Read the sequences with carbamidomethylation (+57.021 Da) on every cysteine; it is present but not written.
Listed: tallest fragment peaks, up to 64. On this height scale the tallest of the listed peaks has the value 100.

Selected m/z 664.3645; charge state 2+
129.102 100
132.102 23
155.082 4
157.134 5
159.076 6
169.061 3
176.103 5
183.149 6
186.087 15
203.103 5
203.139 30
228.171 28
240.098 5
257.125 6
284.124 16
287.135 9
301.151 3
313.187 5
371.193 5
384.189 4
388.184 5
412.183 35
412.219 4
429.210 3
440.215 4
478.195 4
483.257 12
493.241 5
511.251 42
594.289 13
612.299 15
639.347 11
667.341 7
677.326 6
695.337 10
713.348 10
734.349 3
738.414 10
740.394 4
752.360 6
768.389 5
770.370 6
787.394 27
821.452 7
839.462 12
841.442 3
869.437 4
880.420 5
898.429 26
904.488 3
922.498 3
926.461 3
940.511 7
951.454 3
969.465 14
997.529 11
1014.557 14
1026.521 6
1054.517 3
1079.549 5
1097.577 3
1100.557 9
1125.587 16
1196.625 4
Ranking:
1. VKPGEQVTTGQAL (confidence 99%)
Theoretical neutral mass: 1326.7143 Da | Precursor mass error: +0.1 ppm | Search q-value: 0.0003 | Organism: Caenorhabditis elegans | Order taken from the database: V1-K2, P3-Q6
Ions assigned:
132.10,y1+
203.14,y2+
228.17,b2+
257.13,internal GQA
284.12,internal PGE
287.14,internal TGQ
313.19,y3-H2O+
371.19,y4-NH3+
388.18,internal TTGQ
412.18,internal PGEQ
412.22,internal KPGE
511.25,internal PGEQV
612.30,internal PGEQVT
639.35,b6+
738.41,b7+
821.45,b8-H2O+
839.46,b8+
922.50,b9-H2O+
940.51,b9+
997.53,b10+
1100.56,y11+
1125.59,b11+
1196.63,b12+

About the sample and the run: The sample was prepared from Caenorhabditis elegans. The enzyme used for digestion was chymotrypsin.